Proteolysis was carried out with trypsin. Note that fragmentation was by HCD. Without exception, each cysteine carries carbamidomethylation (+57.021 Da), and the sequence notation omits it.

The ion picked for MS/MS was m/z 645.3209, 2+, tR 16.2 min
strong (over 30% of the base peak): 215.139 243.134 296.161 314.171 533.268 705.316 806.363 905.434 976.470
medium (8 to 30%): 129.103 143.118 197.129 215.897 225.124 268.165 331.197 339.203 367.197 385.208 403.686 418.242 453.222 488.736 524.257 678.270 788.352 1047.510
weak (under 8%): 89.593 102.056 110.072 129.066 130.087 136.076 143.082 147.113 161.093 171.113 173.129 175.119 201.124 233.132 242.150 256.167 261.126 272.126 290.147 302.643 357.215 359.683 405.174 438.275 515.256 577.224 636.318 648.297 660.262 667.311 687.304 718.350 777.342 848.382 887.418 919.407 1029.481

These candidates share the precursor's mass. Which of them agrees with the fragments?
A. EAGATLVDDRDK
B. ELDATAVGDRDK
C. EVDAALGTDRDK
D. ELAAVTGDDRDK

D. Matched b and y fragment ions: 4 for A, 6 for B, 3 for C and 16 for D.

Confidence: very strong
Annotated peaks:
147.113	y1
418.242	y3
533.268	y4
648.297	y5
705.316	y6
806.363	y7
403.686	y7++
905.434	y8
453.222	y8++
976.470	y9
488.736	y9++
1047.510	y10
524.257	y10++
243.134	b2
314.171	b3
385.208	b4
129.103	y1-H2O
130.087	y1-NH3
515.256	y4-H2O
687.304	y6-H2O
788.352	y7-H2O
887.418	y8-H2O
225.124	b2-H2O
296.161	b3-H2O
367.197	b4-H2O
102.056	a1
215.139	a2
357.215	a4
636.318	precursor-H2O++
143.082	int. AA
143.118	int. AV-CO
171.113	int. AV
173.129	int. VT-CO
201.124	int. VT
242.150	int. AAV
256.167	int. LAA